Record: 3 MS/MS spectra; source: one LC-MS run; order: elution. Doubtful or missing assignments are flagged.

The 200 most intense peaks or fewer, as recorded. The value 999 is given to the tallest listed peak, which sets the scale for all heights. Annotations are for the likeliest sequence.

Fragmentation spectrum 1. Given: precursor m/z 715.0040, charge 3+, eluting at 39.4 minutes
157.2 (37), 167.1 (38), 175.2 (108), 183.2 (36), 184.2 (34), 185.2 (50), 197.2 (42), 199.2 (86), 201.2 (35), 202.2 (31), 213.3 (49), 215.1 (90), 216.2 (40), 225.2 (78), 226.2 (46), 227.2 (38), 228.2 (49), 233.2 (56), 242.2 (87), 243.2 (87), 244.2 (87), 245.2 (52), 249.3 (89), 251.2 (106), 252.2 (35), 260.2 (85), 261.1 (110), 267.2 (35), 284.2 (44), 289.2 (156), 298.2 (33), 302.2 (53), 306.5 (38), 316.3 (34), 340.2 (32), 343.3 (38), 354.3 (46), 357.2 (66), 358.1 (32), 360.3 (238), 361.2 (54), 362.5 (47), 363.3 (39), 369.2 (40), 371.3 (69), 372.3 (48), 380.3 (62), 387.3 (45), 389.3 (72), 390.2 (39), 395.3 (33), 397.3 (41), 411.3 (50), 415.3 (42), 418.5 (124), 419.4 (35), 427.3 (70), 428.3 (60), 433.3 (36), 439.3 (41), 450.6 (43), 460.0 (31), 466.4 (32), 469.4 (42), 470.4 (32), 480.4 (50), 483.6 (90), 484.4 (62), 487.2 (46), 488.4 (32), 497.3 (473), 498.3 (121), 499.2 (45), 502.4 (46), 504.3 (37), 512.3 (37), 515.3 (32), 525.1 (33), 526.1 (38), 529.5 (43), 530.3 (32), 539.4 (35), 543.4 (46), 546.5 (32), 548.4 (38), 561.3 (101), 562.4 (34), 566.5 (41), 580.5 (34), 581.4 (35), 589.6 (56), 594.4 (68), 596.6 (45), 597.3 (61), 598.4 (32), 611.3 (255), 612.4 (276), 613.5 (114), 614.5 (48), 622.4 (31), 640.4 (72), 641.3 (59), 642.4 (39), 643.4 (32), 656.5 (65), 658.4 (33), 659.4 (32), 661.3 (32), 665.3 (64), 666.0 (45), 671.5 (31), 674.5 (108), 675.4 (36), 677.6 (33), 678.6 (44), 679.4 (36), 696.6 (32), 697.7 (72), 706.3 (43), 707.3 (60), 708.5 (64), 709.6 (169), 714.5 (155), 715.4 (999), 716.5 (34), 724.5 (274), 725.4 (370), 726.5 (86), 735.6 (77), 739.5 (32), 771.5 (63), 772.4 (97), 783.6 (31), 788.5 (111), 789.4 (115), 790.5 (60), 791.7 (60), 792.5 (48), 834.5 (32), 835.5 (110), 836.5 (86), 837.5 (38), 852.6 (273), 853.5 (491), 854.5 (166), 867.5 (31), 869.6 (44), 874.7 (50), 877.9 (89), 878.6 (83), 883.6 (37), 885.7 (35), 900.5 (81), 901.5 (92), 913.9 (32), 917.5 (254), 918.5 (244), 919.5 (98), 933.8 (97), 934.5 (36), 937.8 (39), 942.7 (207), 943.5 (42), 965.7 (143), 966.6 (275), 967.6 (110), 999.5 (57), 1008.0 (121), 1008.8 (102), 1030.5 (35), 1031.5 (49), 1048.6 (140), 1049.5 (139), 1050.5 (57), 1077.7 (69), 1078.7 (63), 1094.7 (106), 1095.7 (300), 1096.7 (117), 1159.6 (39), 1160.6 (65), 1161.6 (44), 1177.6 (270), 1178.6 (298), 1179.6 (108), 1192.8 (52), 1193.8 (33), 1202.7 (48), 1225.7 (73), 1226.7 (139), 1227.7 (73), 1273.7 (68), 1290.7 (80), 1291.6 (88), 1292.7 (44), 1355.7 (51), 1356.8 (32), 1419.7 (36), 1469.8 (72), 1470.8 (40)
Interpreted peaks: 157.2 [y1-H2O], 175.2 [y1], 242.2 [b2-H2O], 260.2 [b2], 289.2 [y2], 343.3 [y3-NH3], 360.3 [y3], 371.3 [b3-H2O], 389.3 [b3], 480.4 [y4-NH3], 497.3 [y4], 498.3 [y4 iso1], 543.4 [b5-H2O], 548.4 [y9++], 561.3 [b5], 562.4 [b5 iso1], 589.6 [b10++], 612.4 [y5], 613.5 [y5 iso1], 674.5 [b6], 675.4 [b6 iso1], 678.6 [y11++], 725.4 [y6], 726.5 [y6 iso1], 735.6 [y12++], 788.5 [b7], 835.5 [y7-H2O], 853.5 [y7], 854.5 [y7 iso1], 900.5 [b8-NH3], 917.5 [b8], 942.7 [y16++], 966.6 [y8], 967.6 [y8 iso1], 1008.0 [y17++], 1030.5 [b9-H2O], 1048.6 [b9], 1095.7 [y9], 1096.7 [y9 iso1], 1159.6 [b10-H2O], 1177.6 [b10], 1226.7 [y10], 1227.7 [y10 iso1], 1290.7 [b11], 1355.7 [y11], 1356.8 [y11 iso1], 1469.8 [y12], 1470.8 [y12 iso1]
Candidate: KMEGDLNEMEIQLN[Deamidated]HANR
Confidence: 65%
Could also be: KMEGDLNEMEIQ[Deamidated]LNHANR [25%]
Too few site-determining ions to place the modification firmly.

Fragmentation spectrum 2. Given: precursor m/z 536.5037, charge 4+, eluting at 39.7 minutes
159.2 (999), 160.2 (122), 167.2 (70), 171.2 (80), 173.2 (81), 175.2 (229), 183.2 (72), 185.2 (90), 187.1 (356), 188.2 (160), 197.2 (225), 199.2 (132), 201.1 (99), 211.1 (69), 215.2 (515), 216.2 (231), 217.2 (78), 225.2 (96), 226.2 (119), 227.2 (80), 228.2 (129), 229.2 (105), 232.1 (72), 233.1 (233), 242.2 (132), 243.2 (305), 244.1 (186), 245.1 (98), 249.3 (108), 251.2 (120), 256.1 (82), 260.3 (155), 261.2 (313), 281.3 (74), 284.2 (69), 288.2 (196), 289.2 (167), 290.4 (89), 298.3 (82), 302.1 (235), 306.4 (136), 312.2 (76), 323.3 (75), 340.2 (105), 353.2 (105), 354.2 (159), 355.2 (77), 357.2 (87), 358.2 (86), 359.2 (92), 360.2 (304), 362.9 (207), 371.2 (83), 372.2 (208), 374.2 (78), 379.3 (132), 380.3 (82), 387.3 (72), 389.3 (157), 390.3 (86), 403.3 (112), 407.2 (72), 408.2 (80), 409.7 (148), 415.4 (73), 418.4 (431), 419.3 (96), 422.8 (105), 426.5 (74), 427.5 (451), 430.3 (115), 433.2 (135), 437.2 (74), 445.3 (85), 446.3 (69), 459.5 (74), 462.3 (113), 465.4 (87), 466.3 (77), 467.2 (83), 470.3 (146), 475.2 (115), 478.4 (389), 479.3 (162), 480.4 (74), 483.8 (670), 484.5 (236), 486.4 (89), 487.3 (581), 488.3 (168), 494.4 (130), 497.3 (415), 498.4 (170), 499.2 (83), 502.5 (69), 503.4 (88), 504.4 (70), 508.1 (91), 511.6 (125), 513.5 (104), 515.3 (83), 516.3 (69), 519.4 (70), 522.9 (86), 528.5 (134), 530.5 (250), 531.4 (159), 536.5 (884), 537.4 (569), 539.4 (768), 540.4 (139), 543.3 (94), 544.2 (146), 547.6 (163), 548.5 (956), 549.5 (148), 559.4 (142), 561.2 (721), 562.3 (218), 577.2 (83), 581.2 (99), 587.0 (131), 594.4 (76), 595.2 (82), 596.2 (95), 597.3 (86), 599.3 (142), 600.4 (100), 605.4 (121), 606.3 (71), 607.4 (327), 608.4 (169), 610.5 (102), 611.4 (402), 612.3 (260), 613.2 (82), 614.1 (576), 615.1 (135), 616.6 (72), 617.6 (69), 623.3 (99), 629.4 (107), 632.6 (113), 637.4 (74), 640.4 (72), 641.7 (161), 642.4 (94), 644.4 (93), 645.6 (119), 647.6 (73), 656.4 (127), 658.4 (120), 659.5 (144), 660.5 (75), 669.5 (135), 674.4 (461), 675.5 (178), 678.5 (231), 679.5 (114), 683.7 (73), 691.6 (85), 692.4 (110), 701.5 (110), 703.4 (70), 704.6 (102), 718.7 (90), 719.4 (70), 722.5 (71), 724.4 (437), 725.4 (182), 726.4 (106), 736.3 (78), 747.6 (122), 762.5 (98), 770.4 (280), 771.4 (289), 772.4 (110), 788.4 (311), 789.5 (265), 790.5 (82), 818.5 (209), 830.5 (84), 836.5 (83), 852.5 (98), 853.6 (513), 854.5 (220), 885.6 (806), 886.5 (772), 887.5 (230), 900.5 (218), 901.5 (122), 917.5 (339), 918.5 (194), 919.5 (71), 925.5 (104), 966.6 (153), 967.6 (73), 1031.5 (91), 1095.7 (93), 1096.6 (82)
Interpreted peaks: 175.2 [y1], 232.1 [a2], 242.2 [b2-H2O], 243.2 [b2-NH3], 260.3 [b2], 281.3 [b5++], 289.2 [y2], 360.2 [y3], 372.2 [b3-NH3], 389.3 [b3], 427.5 [y7++], 497.3 [y4], 498.4 [y4 iso1], 543.3 [b5-H2O], 548.5 [y9++], 561.2 [b5], 562.3 [b5 iso1], 594.4 [y5-NH3], 611.4 [y5], 614.1 [y10++], 656.4 [b6-H2O], 674.4 [b6], 675.5 [b6 iso1], 678.5 [y11++], 724.4 [y6], 725.4 [y6 iso1], 770.4 [b7-H2O], 771.4 [b7-NH3], 772.4 [b7-NH3 iso1], 788.4 [b7], 853.6 [y7], 854.5 [y7 iso1], 917.5 [b8], 918.5 [b8 iso1], 966.6 [y8], 967.6 [y8 iso1], 1095.7 [y9], 1096.6 [y9 iso1]
Candidate: KMEGDLNEMEIQ[Deamidated]LNHANR
Confidence: 90%
Could also be: KMEGDLNEMEIQLN[Deamidated]HANR [5%]
Too few site-determining ions to place the modification firmly.
Mods: deamidation on Q12 | Precursor mass error: +1.1 ppm | Backbone bonds with an ion: 15 of 17

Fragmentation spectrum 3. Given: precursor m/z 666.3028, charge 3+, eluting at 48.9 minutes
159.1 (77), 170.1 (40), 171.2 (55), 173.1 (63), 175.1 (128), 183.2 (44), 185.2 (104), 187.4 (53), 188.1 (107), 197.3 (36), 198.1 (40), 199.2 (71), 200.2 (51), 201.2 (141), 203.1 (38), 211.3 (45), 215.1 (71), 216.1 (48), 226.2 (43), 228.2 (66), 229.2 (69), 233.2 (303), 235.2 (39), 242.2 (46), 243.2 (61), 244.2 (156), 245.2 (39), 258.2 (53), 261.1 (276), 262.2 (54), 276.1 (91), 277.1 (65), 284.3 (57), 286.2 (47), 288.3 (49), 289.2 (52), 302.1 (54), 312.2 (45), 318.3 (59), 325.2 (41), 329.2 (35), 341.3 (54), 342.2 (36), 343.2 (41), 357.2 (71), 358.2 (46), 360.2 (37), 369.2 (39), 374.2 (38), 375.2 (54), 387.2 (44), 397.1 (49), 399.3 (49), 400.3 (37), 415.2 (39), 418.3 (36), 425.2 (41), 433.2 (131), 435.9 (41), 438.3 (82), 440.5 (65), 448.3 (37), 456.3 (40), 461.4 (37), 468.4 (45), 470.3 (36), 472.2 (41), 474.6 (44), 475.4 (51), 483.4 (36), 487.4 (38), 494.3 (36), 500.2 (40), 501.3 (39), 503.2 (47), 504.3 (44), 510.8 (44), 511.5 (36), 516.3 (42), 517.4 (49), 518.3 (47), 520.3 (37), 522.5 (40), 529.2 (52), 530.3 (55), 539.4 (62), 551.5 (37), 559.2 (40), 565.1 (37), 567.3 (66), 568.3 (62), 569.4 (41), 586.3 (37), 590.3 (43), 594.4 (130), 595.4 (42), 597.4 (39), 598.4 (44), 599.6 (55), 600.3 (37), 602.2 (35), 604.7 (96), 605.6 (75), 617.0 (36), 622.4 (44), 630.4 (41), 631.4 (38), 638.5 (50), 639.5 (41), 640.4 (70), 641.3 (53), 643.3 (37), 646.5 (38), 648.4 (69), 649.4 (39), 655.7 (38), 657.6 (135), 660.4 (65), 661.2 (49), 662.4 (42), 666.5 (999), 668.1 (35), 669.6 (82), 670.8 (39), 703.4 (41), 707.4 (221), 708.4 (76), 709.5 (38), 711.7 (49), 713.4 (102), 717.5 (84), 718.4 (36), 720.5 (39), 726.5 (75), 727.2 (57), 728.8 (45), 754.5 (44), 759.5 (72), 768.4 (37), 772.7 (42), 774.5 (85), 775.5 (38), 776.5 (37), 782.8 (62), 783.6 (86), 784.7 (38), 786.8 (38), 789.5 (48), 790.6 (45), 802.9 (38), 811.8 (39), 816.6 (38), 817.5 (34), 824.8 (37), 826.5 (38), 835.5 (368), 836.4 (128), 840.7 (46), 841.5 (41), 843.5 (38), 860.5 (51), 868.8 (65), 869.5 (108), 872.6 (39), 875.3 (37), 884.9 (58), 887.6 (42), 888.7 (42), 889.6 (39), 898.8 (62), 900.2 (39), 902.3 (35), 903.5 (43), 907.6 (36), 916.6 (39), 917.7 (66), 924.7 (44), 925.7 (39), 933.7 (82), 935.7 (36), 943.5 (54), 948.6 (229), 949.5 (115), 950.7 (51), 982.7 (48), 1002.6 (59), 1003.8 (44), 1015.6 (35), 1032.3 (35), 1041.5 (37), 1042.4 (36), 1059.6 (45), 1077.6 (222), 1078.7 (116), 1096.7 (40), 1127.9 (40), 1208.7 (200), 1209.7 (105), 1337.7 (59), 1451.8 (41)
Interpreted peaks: 175.1 [y1], 233.2 [a2], 243.2 [b2-H2O], 261.1 [b2], 289.2 [y2], 318.3 [b3], 415.2 [b4-H2O], 433.2 [b4], 539.4 [y9++], 594.4 [y5], 595.4 [y5 iso1], 643.3 [b6-NH3], 660.4 [b6], 669.6 [y11++], 707.4 [y6], 708.4 [y6 iso1], 726.5 [y12++], 835.5 [y7], 836.4 [y7 iso1], 840.7 [y14++], 933.7 [y16++], 948.6 [y8], 949.5 [y8 iso1], 1077.6 [y9], 1078.7 [y9 iso1], 1208.7 [y10], 1209.7 [y10 iso1], 1337.7 [y11], 1451.8 [y12]
Candidate: MEGDLNEMEIQLN[Ammonia-loss]HANR
Confidence: 65%
Could also be: MEGDLNEMEIQLNHAN[Ammonia-loss]R [10%]
Too few site-determining ions to place the modification firmly.

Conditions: The sample derives from Homo sapiens. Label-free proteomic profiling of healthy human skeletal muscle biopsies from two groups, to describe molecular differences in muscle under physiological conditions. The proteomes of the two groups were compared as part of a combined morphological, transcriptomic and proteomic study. Sample conditions: material: skeletal muscle biopsy; clinical group: healthy (no neuromuscular disorder); extract: whole tissue protein lysate, tryptic digest. The digestion used trypsin. Mass spectrometer Orbitrap Fusion Lumos, fragmentation HCD. Fragments were measured at unit resolution, so match them within 0.5 m/z.